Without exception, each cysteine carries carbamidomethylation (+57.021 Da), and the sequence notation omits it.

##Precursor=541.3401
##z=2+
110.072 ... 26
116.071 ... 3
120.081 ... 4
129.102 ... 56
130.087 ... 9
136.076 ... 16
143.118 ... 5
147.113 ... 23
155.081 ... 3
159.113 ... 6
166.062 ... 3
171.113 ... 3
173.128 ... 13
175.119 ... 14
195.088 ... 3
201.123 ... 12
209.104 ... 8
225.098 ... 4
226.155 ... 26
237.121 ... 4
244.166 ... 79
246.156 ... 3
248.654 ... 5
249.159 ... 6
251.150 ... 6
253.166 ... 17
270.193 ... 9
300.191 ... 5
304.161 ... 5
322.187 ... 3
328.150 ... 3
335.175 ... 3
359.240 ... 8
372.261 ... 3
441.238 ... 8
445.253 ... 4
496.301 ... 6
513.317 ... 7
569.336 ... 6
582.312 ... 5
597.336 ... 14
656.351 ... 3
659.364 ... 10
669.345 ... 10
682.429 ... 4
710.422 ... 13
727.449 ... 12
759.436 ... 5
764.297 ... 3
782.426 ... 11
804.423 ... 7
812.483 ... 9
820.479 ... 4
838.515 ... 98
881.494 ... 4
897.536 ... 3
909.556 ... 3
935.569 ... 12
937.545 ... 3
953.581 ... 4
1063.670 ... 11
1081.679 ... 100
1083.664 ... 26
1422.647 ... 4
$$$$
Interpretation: LRPTELKPK (0.99)
Chemical formula: C49H88N14O13
Share of listed intensity explained: 60%
Cleavages seen: 5 of 8
Taxon: Brachypodium distachyon
Precursor neutral mass: 1080.666 Da
Specificity: one end was not made by the enzyme
Order not fixed by the main ion series: L1-R2, P3-E5
Marked peaks: 129.10 y1-18; 130.09 y1-17; 147.11 y1; 226.16 y2-18; 244.17 y2; 253.17 b2-17; 270.19 b2; 328.15 internal-PTE; 372.26 y3; 441.24 internal-PTEL; 597.34 b5; 682.43 a6; 710.42 b6; 812.48 y7; 838.52 b7; 935.57 b8; 1081.68 precursor

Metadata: Source species: Brachypodium distachyon. Sample details: material: leaf; health: healthy; extract: co-immunoprecipitation eluate, in-gel trypsin digest. The proteins were cleaved with trypsin. Note that the instrument was Q Exactive HF. Fragments with a clear isotope pattern were recalculated as singly charged ions.